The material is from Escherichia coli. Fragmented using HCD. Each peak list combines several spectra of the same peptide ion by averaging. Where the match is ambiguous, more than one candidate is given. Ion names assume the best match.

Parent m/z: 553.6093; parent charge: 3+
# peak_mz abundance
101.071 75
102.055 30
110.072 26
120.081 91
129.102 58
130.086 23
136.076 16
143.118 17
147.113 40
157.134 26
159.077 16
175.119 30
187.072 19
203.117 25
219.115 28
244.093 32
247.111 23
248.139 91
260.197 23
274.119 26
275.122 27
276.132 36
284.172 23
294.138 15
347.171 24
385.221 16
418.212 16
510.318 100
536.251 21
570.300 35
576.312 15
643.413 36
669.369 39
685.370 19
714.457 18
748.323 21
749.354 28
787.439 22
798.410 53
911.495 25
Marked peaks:
y1 +K	147.113
y2 +H	284.172
y3 +T	385.221
y5 +NA	570.300
y6 +V	669.369
y7 +E	798.410
y8 +L	911.495
b2 +(+57.02)-AF	276.132
b3 +A	347.171
b4 +A	418.212
b7 +SNE	748.323
y1-H2O	129.102
y1-NH3	130.086
a1	101.071
a2	248.139
int AS	159.077
int FA	219.115
int NE	244.093
E immonium	102.055
H immonium	110.072
F immonium	120.081
Peptide: (+57.02)-AFAASNELEVNATHK
Match probability: 99%
Modifications: carbamidomethylation on the N-terminus
Calculated monoisotopic mass: 1657.8060 Da
Share of listed intensity explained: 61%
Source protein: Aconitate hydratase A (acnA, P25516)
Position in protein: 392-406